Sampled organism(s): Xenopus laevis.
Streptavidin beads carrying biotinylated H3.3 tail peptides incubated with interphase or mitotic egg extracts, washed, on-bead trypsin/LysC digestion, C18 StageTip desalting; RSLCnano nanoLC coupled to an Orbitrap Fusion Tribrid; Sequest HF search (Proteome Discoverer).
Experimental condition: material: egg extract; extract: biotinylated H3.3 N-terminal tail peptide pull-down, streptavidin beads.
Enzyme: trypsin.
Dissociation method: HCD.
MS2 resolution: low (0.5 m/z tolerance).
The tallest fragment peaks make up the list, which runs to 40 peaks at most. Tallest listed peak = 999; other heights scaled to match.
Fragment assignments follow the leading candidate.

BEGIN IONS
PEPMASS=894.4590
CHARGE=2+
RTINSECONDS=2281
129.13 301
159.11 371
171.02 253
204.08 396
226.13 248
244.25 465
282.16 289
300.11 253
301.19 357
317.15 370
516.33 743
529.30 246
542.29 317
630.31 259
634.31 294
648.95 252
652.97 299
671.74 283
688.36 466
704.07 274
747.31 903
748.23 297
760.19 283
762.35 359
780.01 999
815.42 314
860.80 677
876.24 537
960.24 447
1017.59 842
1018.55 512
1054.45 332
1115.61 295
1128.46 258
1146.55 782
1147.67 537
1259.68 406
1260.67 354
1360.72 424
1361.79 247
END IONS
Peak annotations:
204.08	y(2)
317.15	y(3)
516.33	y(5)
1017.59	y(11)
1146.55	y(12)
1259.68	y(13)
630.31	y(13)(2+)
1360.72	y(14)
780.01	y(16)(2+)
815.42	y(17)(2+)
159.11	b(2)
529.30	b(6)
129.13	y(1)-18
1018.55	y(11) 13C
1147.67	y(12) 13C
1260.67	y(13) 13C
1361.79	y(14) 13C
Best candidate: SAAPTTLEGSNSGVAQLGK
Posterior probability: 99%
Runners-up: none close
Modifications: none
Precursor error: -1.5 ppm
Explained intensity: 49%
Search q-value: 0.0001
Precursor neutral mass: 1786.903 Da